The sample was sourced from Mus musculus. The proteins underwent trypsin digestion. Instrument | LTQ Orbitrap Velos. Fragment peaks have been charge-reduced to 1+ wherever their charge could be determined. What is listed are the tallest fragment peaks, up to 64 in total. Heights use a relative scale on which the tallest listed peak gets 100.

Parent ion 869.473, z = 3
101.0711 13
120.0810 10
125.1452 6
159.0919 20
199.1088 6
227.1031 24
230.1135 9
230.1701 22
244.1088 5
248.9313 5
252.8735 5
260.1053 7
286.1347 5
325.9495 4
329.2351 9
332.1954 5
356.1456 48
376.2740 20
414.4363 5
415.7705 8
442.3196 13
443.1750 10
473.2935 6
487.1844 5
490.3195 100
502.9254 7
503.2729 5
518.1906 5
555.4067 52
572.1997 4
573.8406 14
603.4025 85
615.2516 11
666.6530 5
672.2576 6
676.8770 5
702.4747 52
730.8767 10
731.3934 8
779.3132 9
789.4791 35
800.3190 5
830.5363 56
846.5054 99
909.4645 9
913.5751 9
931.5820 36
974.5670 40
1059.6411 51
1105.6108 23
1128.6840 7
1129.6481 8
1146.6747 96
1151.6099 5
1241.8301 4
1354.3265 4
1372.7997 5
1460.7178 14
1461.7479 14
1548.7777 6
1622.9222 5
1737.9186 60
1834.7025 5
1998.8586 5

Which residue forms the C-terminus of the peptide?
Residue: lysine (K).

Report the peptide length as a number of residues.
18 amino acid residues.

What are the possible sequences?
(+229.16)-VLLFQTQSPEEMQGWINK(+229.16) [0.99]

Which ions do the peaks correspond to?
m/z 101.07: imm(Q)
m/z 120.08: imm(F)
m/z 159.09: imm(W)
m/z 199.11: PE-CO internal
m/z 227.10: PE internal
m/z 230.11: QT internal
m/z 230.17: intact tag
m/z 244.11: GW internal
m/z 260.11: MQ internal
m/z 329.24: b1+
m/z 356.15: PEE internal
m/z 376.27: y1+
m/z 442.32: b2+
m/z 443.18: SPEE internal
m/z 473.29: y2-NH3+
m/z 487.18: PEEM internal
m/z 490.32: y2+
m/z 518.19: EEMQ internal
m/z 555.41: b3+
m/z 603.40: y3+
m/z 702.47: b4+
m/z 730.88: y10++
m/z 789.48: y4+
m/z 830.54: b5+
m/z 846.51: y5+
m/z 913.58: b6-H2O+
m/z 931.58: b6+
m/z 974.57: y6+
m/z 1059.64: b7+
m/z 1105.61: y7+
m/z 1129.65: b8-NH3+
m/z 1146.67: b8+

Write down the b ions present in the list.
b1, b2, b3, b4, b5, b6, b7 and b8.

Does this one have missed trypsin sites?
Missed cleavages: none.

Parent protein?
PH and SEC7 domain-containing protein 3 (Psd3, Q2PFD7), residues 864 to 881.

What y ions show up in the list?
y1, y2, y3, y4, y5, y6, y7 and y10.